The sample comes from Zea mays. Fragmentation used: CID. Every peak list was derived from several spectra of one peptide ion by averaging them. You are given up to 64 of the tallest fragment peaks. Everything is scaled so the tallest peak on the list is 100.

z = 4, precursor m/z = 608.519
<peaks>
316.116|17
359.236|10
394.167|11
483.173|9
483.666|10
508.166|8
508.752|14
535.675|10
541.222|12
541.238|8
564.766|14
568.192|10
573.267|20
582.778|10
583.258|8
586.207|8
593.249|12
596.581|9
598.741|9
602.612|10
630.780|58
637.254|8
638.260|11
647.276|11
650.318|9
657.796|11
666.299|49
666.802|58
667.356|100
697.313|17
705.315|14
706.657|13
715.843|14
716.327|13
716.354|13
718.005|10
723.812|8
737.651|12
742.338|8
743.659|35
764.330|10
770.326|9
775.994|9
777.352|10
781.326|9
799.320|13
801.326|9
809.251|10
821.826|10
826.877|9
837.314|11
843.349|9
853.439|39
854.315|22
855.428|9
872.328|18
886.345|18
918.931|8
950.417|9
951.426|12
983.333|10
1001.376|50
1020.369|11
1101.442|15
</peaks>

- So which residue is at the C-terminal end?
  Arginine (R)

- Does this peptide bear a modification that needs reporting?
  None.

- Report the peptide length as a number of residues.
  The peptide is 21 residues long.

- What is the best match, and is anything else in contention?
  DSDGRPDEEVADEYWGNHLAR - almost certain, 99%

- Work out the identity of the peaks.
  667.356: y6
630.780: y10 2+
666.802: y11 2+ isotope
1001.376: b9
666.299: y11 2+
853.439: y7
743.659: y19 3+
854.315: b8-H2O
573.267: y9 2+
872.328: b8
316.116: int ADE
508.752: y8 2+
715.843: y12 2+
705.315: y18 3+
564.766: y9-NH3 2+
716.354: y12 2+ isotope
657.796: y11-NH3 2+
983.333: b9-H2O
359.236: y3
650.318: y6-NH3

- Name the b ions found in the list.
  b8 and b9.

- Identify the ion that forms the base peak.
  The peak at m/z 667.356 is y6: the last 6 residues (GNHLAR), charge 1+.

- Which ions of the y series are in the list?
  y3, y6, y7, y8, y9, y10, y11, y12, y18 and y19.

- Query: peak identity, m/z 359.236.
  Peak m/z 359.236 -> y3: the last 3 residues (LAR), charge 1+.